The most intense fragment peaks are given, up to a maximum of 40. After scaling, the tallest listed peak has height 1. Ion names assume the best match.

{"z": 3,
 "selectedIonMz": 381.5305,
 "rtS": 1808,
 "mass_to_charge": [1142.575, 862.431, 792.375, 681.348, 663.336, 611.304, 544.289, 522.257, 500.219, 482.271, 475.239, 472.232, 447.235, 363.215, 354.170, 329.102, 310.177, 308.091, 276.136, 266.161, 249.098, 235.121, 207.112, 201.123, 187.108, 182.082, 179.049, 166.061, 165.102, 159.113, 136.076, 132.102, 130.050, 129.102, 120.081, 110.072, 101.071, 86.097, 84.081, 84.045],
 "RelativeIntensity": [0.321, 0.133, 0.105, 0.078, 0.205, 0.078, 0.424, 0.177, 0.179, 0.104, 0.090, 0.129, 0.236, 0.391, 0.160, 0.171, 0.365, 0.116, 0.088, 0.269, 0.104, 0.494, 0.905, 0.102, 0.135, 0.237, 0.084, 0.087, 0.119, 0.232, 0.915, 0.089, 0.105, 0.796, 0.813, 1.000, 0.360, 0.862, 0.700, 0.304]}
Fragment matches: y1 (182.082); y2 (310.177); y3 (447.235); y4 (544.289); y5 (681.348); y8^2 (522.257); b2 (187.108); y6-NH3 (792.375); a2 (159.113); precursor (1142.575); int(PHK) (363.215); imm(Q-NH3) (84.045); imm(K-NH3) (84.081); imm(Q) (101.071); imm(H) (110.072); imm(F) (120.081); imm(Y) (136.076)
Likeliest peptide: VSFQHPHKY (confidence 99%)
Elemental formula: C54H75N15O13 | Theoretical neutral mass: 1141.5669 Da | Mass error: +2.4 ppm | Cleavages seen: 7 of 8 | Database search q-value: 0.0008 | From protein: Cyclin-Q (CCNQ, Q8N1B3) | Residues: 136-144 | Organism: Homo sapiens | Precursor neutral mass: 1141.570 Da | Residues the ladder does not order: F3-Q4

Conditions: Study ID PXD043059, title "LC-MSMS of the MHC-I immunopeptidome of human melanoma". The material is from Homo sapiens. Experimental condition: extract: MHC class I immunoprecipitated peptides. Undigested sample; no protease applied. Acquisition instrument: orbitrap.